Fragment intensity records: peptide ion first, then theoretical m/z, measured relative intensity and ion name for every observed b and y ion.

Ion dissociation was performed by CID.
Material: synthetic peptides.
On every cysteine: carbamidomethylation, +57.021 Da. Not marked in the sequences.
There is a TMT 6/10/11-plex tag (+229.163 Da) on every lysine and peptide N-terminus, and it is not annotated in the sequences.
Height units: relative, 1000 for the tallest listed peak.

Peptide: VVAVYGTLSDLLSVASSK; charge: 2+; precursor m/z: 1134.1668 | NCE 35
329.239		139 <b1>
376.276		1000 <y1>
428.307		500 <b2>
463.308		306 <y2>
499.344		528 <b3>
550.340		444 <y3>
574.840		56 <y9^2>
598.413		750 <b4>
618.356		83 <y10^2>
621.377		750 <y4>
674.898		56 <y11^2>
720.445		444 <y5>
725.422		167 <y12^2>
761.476		583 <b5>
807.477		861 <y6>
818.497		194 <b6>
835.464		83 <y14^2>
884.998		194 <y15^2>
919.545		417 <b7>
920.561		667 <y7>
1032.629		444 <b8>
1033.646		1000 <y8>
1119.661		361 <b9>
1148.672		278 <y9>
1234.688		694 <b10>
1235.704		750 <y10>
1347.772		472 <b11>
1348.788		639 <y11>
1449.836		500 <y12>
1460.856		361 <b12>
1506.858		417 <y13>
1547.888		194 <b13>
1646.957		139 <b14>
1669.921		500 <y14>
1717.994		167 <b15>
1768.989		111 <y15>
1805.026		28 <b16>
1840.026		222 <y16>
1892.058		250 <b17>
1939.095		83 <y17>

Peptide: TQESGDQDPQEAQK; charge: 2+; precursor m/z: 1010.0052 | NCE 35
331.218		20 <b1>
376.276		40 <y1>
459.276		20 <b2>
504.334		40 <y2>
575.371		50 <y3>
588.319		40 <b3>
675.351		20 <b4>
704.414		30 <y4>
732.373		10 <b5>
847.399		350 <b6>
929.525		1000 <y6>
975.458		50 <b7>
1044.552		30 <y7>
1090.485		940 <b8>
1172.611		150 <y8>
1287.638		20 <y9>
1315.596		20 <b10>
1344.659		20 <y10>
1431.691		70 <y11>
1444.639		40 <b11>
1515.676		30 <b12>
1560.734		10 <y12>
1643.735		30 <b13>

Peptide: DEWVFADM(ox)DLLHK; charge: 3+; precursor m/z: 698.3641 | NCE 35
257.171		273 <y2^2>
313.713		91 <y3^2>
345.197		45 <b1>
370.255		91 <y4^2>
376.276		500 <y1>
474.240		91 <b2>
501.286		273 <y6^2>
513.335		1000 <y2>
626.419		364 <y3>
660.319		136 <b3>
667.852		45 <y9^2>
739.503		91 <y4>
759.387		637 <b4>
810.426		45 <y11^2>
854.530		91 <y5>
859.408		227 <b12^2>
874.948		45 <y12^2>
906.456		318 <b5>
977.493		227 <b6>
1092.520		318 <b7>
1354.582		91 <b9>
1467.666		45 <b10>
1580.750		91 <b11>